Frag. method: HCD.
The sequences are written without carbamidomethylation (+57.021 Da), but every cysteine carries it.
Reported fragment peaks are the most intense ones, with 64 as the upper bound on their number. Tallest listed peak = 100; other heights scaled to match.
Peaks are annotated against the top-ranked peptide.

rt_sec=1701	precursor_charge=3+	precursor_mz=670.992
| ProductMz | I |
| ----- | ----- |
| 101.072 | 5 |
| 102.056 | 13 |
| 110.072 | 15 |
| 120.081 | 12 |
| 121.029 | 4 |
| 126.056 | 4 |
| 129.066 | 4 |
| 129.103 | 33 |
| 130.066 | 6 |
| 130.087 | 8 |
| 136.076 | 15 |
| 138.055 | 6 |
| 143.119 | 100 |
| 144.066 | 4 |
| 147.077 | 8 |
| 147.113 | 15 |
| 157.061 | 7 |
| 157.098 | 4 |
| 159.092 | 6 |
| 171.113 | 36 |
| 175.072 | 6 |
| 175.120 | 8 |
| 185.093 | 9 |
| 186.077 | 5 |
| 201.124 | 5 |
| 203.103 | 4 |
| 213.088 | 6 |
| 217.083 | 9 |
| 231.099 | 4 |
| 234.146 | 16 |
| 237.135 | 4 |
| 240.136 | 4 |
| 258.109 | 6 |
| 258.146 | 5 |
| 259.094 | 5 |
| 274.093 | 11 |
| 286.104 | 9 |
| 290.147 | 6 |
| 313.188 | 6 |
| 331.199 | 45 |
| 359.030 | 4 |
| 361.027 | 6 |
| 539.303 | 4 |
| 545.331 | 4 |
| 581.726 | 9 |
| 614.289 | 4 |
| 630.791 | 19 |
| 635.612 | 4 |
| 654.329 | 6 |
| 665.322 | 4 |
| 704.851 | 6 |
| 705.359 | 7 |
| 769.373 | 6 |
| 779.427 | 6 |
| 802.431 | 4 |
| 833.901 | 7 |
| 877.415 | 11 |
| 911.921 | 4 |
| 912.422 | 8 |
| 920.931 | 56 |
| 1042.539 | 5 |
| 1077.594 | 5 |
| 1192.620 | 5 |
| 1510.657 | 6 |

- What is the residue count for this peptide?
  18 residues.

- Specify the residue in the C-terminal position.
  K (lysine).

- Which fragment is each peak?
  y1 +K: 147.113
y2 +S: 234.146
y3 +P: 331.199
y5 +TL: 545.331
y7 +QE: 802.431
y9 +FK: 1077.594
y9(2+): 539.303
y10 +D: 1192.620
y11(2+) +N(deam): 654.329
y12(2+) +T: 704.851
y13(2+) +E: 769.373
y14(2+) +E: 833.901
y15(2+) +S: 877.415
y16(2+) +S: 920.931
y16(3+): 614.289
b2 +AV: 171.113
b3 +S: 258.146
y1-H2O: 129.103
y1-NH3: 130.087
y3-H2O: 313.188
y3-H2O(2+): 157.098
y16-H2O(2+): 911.921
y16-NH3(2+): 912.422
b3-H2O: 240.136
a2: 143.119
p-NH3(3+): 665.322
int SS-CO: 147.077
int SS-H2O: 157.061
int SS: 175.072
int PS: 185.093
int ET-CO: 203.103
int ET-H2O: 213.088
int SE: 217.083
int ET: 231.099
int QE: 258.109
int EE: 259.094
imm. Q: 101.072
imm. E: 102.056
imm. F: 120.081
y12(2+) 13C: 705.359

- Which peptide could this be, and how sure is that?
  #1 AVSSEETN(deam)DFKQETLPSK (confidence 99%)